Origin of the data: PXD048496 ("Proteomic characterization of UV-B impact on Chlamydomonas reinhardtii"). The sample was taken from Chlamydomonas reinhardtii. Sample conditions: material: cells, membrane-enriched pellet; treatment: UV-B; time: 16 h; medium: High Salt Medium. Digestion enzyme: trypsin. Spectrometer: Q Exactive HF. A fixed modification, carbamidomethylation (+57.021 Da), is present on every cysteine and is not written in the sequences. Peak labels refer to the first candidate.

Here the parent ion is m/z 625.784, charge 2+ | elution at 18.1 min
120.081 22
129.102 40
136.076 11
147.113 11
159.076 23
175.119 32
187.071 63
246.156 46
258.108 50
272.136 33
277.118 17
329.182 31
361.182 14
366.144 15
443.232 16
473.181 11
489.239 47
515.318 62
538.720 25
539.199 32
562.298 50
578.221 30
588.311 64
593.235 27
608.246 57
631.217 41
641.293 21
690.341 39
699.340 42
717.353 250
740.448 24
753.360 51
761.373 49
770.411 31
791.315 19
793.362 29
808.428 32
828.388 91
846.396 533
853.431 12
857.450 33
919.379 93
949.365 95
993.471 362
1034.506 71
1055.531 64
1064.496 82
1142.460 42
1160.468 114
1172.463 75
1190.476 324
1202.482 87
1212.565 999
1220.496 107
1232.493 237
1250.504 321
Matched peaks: 175.119 y1 +R; 246.156 y2 +A; 361.182 y3 +D; 489.239 y4 +Q; 588.311 y5 +V; 717.353 y6 +E; 846.396 y7 +E; 993.471 y8 +F; 1064.496 y9 +A; 187.071 b2 +DA; 258.108 b3 +A; 699.340 y6-H2O; 828.388 y7-H2O; 159.076 a2; 120.081 immonium F
Peptide call: DAAFEEVQDAR
ID confidence: 99%
Theoretical neutral mass: 1249.5575 Da; Share of listed intensity explained: 33%; Cleavages seen: 9 of 10; From protein: Uncharacterized protein (CHLRE_12g510850v5, A8IKQ9); Species: Chlamydomonas reinhardtii; Order not fixed by the main ion series: D1-A2